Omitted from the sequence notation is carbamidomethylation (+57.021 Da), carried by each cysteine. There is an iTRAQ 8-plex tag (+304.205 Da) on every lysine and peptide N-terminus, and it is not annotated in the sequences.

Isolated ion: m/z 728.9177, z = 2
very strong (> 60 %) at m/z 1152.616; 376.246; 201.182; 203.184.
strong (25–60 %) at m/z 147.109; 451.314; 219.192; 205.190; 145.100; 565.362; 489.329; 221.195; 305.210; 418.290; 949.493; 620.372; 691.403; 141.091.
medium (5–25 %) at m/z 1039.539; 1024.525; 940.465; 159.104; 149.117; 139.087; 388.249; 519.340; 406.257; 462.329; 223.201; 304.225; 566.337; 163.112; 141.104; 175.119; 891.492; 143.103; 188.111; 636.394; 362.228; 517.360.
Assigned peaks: 451.314 y(1) +K; 566.337 y(2) +D; 376.246 b(1) +A; 489.329 b(2) +L; 620.372 b(3) +M; 691.403 b(4) +A; 891.492 b(6) +AE; 305.210 tag ion
Putative peptide: ALMAAEDK [almost certain, 99%]
Modifications: only the fixed ones
Elemental formula: C49[13C]14H109N15[15N]2O19S
Theoretical neutral mass: 1455.8217 Da
Precursor mass error: -0.6 ppm
Share of listed intensity explained: 25%
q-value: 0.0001
From protein: Tropomyosin alpha-1 chain (A0A452EAY9)
Location: 170-177
Taxon: Capra hircus
Stretches of unproven order: A5-E6

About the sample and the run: The origin of the sample is Capra hircus. The sample: strain: Anhui white goat; material: ovary; itraq mix: prepubertal and pubertal ovaries. The proteins underwent trypsin digestion. MS used: Q Exactive HF.